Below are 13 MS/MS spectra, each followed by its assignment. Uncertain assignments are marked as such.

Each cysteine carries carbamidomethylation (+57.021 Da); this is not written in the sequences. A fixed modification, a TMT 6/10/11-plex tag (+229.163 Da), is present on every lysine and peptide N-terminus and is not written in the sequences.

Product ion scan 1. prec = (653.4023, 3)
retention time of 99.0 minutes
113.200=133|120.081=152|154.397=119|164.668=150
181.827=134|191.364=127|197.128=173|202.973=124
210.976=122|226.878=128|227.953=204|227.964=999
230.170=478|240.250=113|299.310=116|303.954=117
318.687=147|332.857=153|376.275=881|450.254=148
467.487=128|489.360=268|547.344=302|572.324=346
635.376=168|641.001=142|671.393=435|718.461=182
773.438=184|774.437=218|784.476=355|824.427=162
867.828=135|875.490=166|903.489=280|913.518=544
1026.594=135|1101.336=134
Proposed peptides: {"NLDVLEITLTQLK": 0.99}
Molecular formula: C83[13C]8H158N18[15N]2O26 | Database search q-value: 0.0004 | Taxon: Drosophila melanogaster
Assignments:
m/z 376.275: y1
m/z 913.518: b6
m/z 230.170: intact tag
m/z 671.393: b4
m/z 784.476: b5
m/z 572.324: b3
m/z 489.360: y2
m/z 718.461: y4
m/z 1026.594: b7

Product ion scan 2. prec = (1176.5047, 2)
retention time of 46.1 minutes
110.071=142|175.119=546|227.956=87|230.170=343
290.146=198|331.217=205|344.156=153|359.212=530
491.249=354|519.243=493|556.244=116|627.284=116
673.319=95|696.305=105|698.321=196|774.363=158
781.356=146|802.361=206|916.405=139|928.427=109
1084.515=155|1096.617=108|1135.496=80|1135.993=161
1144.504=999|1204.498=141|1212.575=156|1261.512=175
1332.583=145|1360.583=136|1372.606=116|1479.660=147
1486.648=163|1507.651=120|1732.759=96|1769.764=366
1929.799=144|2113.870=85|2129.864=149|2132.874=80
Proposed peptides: {"ECPGENCGAGVFM(+15.99)AAHEDR": 0.99}
Molecular formula: C92[13C]4H147N28[15N]O34S3 | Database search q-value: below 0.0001 | Taxon: Drosophila melanogaster
Assignments:
m/z 1144.504: precursor-CH4SO^2
m/z 175.119: y1
m/z 359.212: b1
m/z 519.243: b2
m/z 1769.764: y17-CH4SO
m/z 491.249: a2
m/z 230.170: intact tag
m/z 802.361: b5
m/z 331.217: a1
m/z 290.146: y2
m/z 698.321: y6
m/z 1261.512: b10
m/z 1486.648: y14-CH4SO
m/z 774.363: a5
m/z 1212.575: y12-CH4SO
m/z 1084.515: y10-CH4SO
m/z 1479.660: a12
m/z 781.356: y7-CH4SO
m/z 1332.583: a11
m/z 1929.799: y18-CH4SO
m/z 110.071: Imm-H
m/z 1204.498: b9
m/z 916.405: b6
m/z 1360.583: b11
m/z 1507.651: b12
m/z 1372.606: y13-CH4SO
m/z 627.284: y5
m/z 556.244: y4
m/z 928.427: y8-CH4SO
m/z 1732.759: b15-CH4SO
m/z 673.319: b4

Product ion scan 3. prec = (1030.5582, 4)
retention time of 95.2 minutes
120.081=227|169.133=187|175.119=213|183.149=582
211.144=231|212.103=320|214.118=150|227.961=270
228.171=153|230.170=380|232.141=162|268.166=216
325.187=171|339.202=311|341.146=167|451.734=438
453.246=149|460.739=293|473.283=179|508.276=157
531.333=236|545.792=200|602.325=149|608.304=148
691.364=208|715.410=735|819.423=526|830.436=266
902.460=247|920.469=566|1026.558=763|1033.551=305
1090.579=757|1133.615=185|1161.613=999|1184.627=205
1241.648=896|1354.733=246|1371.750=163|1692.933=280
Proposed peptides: {"LSTCQTLGAPIGPNEFLNVNAPLQLGGTPVDLEQLGR": 0.90}
Molecular formula: C178[13C]4H297N48[15N]O57S | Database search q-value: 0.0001 | Taxon: Drosophila melanogaster
Assignments:
m/z 1161.613: b9
m/z 1241.648: y12
m/z 1026.558: y9
m/z 1090.579: b8
m/z 715.410: y6
m/z 183.149: int PI-CO
m/z 920.469: b6
m/z 819.423: b5
m/z 230.170: intact tag
m/z 212.103: int PN
m/z 339.202: int PLQ
m/z 1033.551: b7
m/z 1692.933: y16
m/z 830.436: y7
m/z 902.460: b6-H2O
m/z 1354.733: y13
m/z 531.333: b3
m/z 211.144: int PI
m/z 120.081: Imm-F
m/z 268.166: int PIG
m/z 175.119: y1
m/z 691.364: b4
m/z 1184.627: y11
m/z 1133.615: a9
m/z 473.283: y4
m/z 341.146: int PNE
m/z 1371.750: b11
m/z 232.141: y2
m/z 214.118: int NV
m/z 602.325: y5
m/z 608.304: int PIGPNE

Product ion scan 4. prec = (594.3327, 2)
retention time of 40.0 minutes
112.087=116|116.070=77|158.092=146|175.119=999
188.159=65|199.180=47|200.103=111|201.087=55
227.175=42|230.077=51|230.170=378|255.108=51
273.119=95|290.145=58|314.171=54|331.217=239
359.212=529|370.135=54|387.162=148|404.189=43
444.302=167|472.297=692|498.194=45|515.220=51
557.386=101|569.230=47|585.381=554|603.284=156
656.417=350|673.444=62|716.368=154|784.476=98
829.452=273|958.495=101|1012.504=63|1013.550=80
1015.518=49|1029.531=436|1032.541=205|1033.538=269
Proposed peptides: {"ELIAQNDR": 0.99}
Molecular formula: C47[13C]4H87N14[15N]O17 | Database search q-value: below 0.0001
Assignments:
m/z 175.119: y1
m/z 472.297: b2
m/z 585.381: b3
m/z 359.212: b1
m/z 230.170: intact tag
m/z 656.417: b4
m/z 829.452: y7
m/z 331.217: a1
m/z 444.302: a2
m/z 603.284: y5
m/z 716.368: y6
m/z 387.162: y3-NH3
m/z 158.092: y1-NH3
m/z 112.087: Imm-R-NH3
m/z 200.103: int AQ
m/z 557.386: a3
m/z 784.476: b5
m/z 273.119: y2-NH3
m/z 1013.550: b7
m/z 290.145: y2
m/z 515.220: y4-NH3
m/z 230.077: int ND
m/z 199.180: int LI-CO
m/z 404.189: y3
m/z 227.175: int LI

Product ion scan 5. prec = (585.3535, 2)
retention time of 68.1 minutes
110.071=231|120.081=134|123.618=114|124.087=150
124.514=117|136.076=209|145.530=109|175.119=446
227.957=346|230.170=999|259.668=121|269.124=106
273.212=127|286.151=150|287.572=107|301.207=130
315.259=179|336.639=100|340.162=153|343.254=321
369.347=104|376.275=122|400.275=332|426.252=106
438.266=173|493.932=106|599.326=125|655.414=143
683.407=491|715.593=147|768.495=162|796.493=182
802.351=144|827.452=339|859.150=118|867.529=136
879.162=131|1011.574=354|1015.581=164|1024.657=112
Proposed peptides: {"LGPWIAQR": 0.98}
Molecular formula: C52[13C]4H89N14[15N]O12 | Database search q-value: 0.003 | Taxon: Drosophila melanogaster
Assignments:
m/z 230.170: intact tag
m/z 683.407: b4
m/z 175.119: y1
m/z 827.452: y7
m/z 400.275: b2
m/z 343.254: b1
m/z 796.493: b5
m/z 315.259: a1
m/z 768.495: a5
m/z 286.151: y2-NH3
m/z 655.414: a4
m/z 867.529: b6

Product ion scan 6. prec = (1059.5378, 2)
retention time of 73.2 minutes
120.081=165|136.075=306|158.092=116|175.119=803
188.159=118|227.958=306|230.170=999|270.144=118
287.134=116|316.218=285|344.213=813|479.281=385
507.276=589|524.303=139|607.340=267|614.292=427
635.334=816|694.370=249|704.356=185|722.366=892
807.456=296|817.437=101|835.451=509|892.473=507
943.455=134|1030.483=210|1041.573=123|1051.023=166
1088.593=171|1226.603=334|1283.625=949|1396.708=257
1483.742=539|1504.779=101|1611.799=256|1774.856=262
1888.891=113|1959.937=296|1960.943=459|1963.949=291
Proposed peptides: {"NYQSIGPVSSLEFYER": 0.99}
Molecular formula: C93[13C]4H145N22[15N]O30 | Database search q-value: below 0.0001 | Taxon: Drosophila melanogaster
Assignments:
m/z 230.170: intact tag
m/z 1283.625: y11
m/z 722.366: b4
m/z 635.334: b3
m/z 344.213: b1
m/z 175.119: y1
m/z 507.276: b2
m/z 1483.742: y13
m/z 835.451: b5
m/z 892.473: b6
m/z 614.292: y4
m/z 479.281: a2
m/z 1226.603: y10
m/z 136.075: Imm-Y
m/z 807.456: a5
m/z 316.218: a1
m/z 607.340: a3
m/z 1774.856: y15
m/z 1396.708: y12
m/z 1611.799: y14
m/z 694.370: a4
m/z 1030.483: y8
m/z 704.356: b4-H2O
m/z 1088.593: b8
m/z 1051.023: precursor-NH3^2
m/z 120.081: Imm-F
m/z 943.455: y7
m/z 287.134: y2-NH3
m/z 158.092: y1-NH3
m/z 1504.779: b12
m/z 817.437: b5-H2O

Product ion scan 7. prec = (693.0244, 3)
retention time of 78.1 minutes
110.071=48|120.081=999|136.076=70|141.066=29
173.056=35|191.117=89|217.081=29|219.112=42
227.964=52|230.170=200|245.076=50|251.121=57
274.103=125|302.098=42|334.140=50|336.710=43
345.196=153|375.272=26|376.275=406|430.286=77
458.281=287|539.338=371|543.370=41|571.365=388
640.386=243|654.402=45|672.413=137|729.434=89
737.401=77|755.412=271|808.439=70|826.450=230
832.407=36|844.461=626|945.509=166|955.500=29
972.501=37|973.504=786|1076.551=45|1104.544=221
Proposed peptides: {"DIITGDEMFADTYK": 0.99}
Molecular formula: C87[13C]8H147N17[15N]2O30S | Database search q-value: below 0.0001
Assignments:
m/z 120.081: Imm-F
m/z 973.504: b7
m/z 844.461: b6
m/z 376.275: y1
m/z 571.365: b3
m/z 539.338: y2
m/z 458.281: b2
m/z 755.412: y4
m/z 640.386: y3
m/z 826.450: y5
m/z 1104.544: b8
m/z 230.170: intact tag
m/z 945.509: a7
m/z 345.196: b1
m/z 672.413: b4
m/z 274.103: int TGD
m/z 191.117: int FA-CO
m/z 729.434: b5
m/z 430.286: a2
m/z 737.401: y4-H2O
m/z 808.439: y5-H2O
m/z 136.076: Imm-Y
m/z 245.076: int DE
m/z 334.140: int FAD
m/z 1076.551: a8
m/z 654.402: b4-H2O
m/z 219.112: int FA
m/z 302.098: int GDE
m/z 543.370: a3
m/z 173.056: int GD
m/z 217.081: int DT
m/z 955.500: b7-H2O

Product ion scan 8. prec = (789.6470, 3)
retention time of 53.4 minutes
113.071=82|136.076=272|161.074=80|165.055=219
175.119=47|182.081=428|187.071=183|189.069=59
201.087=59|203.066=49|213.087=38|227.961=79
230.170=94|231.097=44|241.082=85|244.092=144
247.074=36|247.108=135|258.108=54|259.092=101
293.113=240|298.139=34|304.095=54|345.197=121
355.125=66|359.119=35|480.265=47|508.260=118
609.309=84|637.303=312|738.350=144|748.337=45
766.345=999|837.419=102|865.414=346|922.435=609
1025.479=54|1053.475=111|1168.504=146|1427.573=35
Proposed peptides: {"DYEEVGMDSGDGEGEGAEEY": 0.99}
Molecular formula: C94[13C]4H140N21[15N]O44S | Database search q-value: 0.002
Assignments:
m/z 766.345: b4
m/z 922.435: b6
m/z 182.081: y1
m/z 865.414: b5
m/z 637.303: b3
m/z 136.076: Imm-Y
m/z 293.113: y2-H2O
m/z 187.071: int GE
m/z 1168.504: b8
m/z 738.350: a4
m/z 244.092: int GEG
m/z 345.197: b1
m/z 508.260: b2
m/z 1053.475: b7
m/z 837.419: a5
m/z 259.092: int EE
m/z 230.170: intact tag
m/z 241.082: int EE-H2O
m/z 609.309: a3
m/z 161.074: int GM-CO
m/z 201.087: int AE
m/z 189.069: int GM
m/z 304.095: int GMD
m/z 258.108: int EGA
m/z 1025.479: a7
m/z 203.066: int DS
m/z 480.265: a2
m/z 748.337: b4-H2O
m/z 231.097: int EE-CO
m/z 247.074: int MD
m/z 1427.573: b11
m/z 359.119: int GDGE

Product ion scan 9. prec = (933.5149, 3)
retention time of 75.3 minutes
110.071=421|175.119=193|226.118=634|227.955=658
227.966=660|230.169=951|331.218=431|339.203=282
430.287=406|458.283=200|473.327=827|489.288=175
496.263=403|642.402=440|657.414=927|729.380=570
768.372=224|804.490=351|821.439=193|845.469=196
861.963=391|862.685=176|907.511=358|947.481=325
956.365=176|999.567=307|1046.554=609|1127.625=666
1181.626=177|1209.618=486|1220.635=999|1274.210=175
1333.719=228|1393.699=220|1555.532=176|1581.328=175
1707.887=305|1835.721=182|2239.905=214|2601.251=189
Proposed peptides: {"LDALTQQQPQLLPTDANIIPSHR": 0.90}
Molecular formula: C120[13C]4H205N34[15N]O38 | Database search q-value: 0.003
Assignments:
m/z 1220.635: y11
m/z 230.169: intact tag
m/z 1127.625: b8
m/z 642.402: b4
m/z 110.071: Imm-H
m/z 430.287: a2
m/z 496.263: y4
m/z 907.511: y8
m/z 999.567: b7
m/z 339.203: int PQL
m/z 1333.719: y12
m/z 458.283: b2
m/z 175.119: y1

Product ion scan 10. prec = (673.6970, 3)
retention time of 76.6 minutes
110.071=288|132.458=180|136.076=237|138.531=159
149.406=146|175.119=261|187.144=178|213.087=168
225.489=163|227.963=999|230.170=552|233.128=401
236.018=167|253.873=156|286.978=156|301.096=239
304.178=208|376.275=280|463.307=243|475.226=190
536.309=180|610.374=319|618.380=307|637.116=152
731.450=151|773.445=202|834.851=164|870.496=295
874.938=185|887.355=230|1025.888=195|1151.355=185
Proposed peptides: {"FIQCASAAAPYFSK": 0.90}
Molecular formula: C88[13C]8H145N19[15N]2O24S | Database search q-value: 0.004 | Taxon: Drosophila melanogaster
Assignments:
m/z 230.170: intact tag
m/z 610.374: y3
m/z 618.380: b3
m/z 870.496: y5
m/z 376.275: y1
m/z 463.307: y2
m/z 136.076: Imm-Y
m/z 773.445: y4

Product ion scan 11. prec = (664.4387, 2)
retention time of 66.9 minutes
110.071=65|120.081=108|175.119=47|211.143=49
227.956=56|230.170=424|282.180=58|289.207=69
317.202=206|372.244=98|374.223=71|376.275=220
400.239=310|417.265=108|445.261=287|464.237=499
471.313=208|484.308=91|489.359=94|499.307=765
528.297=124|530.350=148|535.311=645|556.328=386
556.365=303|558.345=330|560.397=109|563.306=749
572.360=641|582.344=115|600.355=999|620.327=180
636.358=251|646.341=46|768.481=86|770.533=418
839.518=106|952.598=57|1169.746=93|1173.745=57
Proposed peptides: {"GSALPLAIK": 0.98}
Molecular formula: C56[13C]8H112N12[15N]2O15 | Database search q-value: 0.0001
Assignments:
m/z 230.170: intact tag
m/z 770.533: y5
m/z 558.345: b4
m/z 445.261: b3
m/z 376.275: y1
m/z 530.350: a4
m/z 560.397: y3
m/z 417.265: a3
m/z 839.518: b7
m/z 489.359: y2
m/z 768.481: b6
m/z 374.223: b2
m/z 952.598: b8

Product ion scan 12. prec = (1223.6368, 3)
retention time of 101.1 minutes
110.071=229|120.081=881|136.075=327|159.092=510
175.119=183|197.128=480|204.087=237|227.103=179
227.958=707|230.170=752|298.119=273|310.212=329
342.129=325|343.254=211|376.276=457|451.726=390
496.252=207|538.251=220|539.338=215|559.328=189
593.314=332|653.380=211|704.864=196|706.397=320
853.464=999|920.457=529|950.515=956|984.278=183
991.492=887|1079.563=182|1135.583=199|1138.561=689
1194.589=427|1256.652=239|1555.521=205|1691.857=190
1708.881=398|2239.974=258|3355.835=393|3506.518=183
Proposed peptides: {"EFSPTEAFPVLLGDIDPAGNLNANVIHQFSAR": 0.60, "anything else": 0.40}
Assignments:
m/z 991.492: b7
m/z 120.081: Imm-F
m/z 230.170: intact tag
m/z 1138.561: b8
m/z 920.457: b6
m/z 1708.881: y16
m/z 593.314: b3
m/z 310.212: int PVL
m/z 1256.652: y11
m/z 110.071: Imm-H
m/z 1691.857: y16-NH3
m/z 175.119: y1

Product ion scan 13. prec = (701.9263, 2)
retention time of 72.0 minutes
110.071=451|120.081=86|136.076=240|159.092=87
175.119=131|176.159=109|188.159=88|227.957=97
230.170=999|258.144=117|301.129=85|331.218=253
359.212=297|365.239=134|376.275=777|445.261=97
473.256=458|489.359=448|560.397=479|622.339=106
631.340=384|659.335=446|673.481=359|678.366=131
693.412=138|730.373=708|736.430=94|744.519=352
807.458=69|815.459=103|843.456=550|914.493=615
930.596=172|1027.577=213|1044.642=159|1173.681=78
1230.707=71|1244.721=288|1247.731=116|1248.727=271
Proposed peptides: {"ENWALAIK": 0.99}
Molecular formula: C60[13C]8H109N13[15N]2O16 | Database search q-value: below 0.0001 | Taxon: Drosophila melanogaster
Assignments:
m/z 230.170: intact tag
m/z 376.275: y1
m/z 730.373: b4
m/z 914.493: b6
m/z 843.456: b5
m/z 560.397: y3
m/z 473.256: b2
m/z 489.359: y2
m/z 659.335: b3
m/z 631.340: a3
m/z 673.481: y4
m/z 744.519: y5
m/z 359.212: b1
m/z 331.218: a1
m/z 1027.577: b7
m/z 930.596: y6
m/z 1044.642: y7
m/z 693.412: precursor-NH3^2
m/z 815.459: a5
m/z 445.261: a2
m/z 159.092: Imm-W
m/z 301.129: int NW

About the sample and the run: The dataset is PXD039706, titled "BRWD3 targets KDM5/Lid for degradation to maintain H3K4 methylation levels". Sample: Drosophila melanogaster. Protease for the digest: trypsin. Tandem mass spectra were obtained on Orbitrap Fusion by means of HCD fragmentation.